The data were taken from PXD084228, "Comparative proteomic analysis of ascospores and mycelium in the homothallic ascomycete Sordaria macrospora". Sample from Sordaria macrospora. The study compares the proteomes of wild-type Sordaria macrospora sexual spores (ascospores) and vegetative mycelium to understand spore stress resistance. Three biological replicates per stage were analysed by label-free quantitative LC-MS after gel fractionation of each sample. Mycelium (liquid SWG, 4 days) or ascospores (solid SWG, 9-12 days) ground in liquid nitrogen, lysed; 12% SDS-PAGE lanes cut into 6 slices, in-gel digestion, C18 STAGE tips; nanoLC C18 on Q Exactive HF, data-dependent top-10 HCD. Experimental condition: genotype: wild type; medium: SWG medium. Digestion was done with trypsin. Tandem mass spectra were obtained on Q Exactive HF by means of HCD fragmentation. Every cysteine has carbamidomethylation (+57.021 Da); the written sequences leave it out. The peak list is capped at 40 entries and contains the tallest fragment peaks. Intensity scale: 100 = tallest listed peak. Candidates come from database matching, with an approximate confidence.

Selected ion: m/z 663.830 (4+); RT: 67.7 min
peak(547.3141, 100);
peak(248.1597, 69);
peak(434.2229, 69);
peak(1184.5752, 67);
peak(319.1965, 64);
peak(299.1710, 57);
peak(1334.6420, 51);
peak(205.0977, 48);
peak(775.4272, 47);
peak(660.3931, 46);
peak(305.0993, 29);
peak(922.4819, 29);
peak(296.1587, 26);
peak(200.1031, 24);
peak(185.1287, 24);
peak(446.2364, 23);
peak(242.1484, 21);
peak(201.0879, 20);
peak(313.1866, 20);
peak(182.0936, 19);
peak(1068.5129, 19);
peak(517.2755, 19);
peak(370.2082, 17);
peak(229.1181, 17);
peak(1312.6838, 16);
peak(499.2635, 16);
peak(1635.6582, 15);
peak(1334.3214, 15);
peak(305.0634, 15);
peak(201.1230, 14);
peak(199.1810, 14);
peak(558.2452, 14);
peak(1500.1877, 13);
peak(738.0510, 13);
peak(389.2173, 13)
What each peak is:
y2	248.1597
y3	319.1965
y4	434.2229
y5	547.3141
y6	660.3931
y7	775.4272
y8	922.4819
y10	1184.5752
y11	1312.6838
y18++	1068.5129
b2	205.0977
b4	446.2364
b5	517.2755
b5-H2O	499.2635
internal-AI	185.1287
internal-QA	200.1031
internal-AE	201.0879
internal-DI-CO	201.1230
internal-DI	229.1181
internal-IQ	242.1484
internal-GIQ	299.1710
internal-IQA	313.1866
internal-GIQA	370.2082
Possible identities: {"FGIQAIAEEDEHKFDFDILDATK": 0.99}
Modified residues: none
Bond coverage: 12 of 22
Taxon: Sordaria macrospora
Precursor neutral mass: 2651.291 Da
Residues whose order the peaks leave open: F1-G2, I3-Q4, I6-H12, F14-D15, T22-K23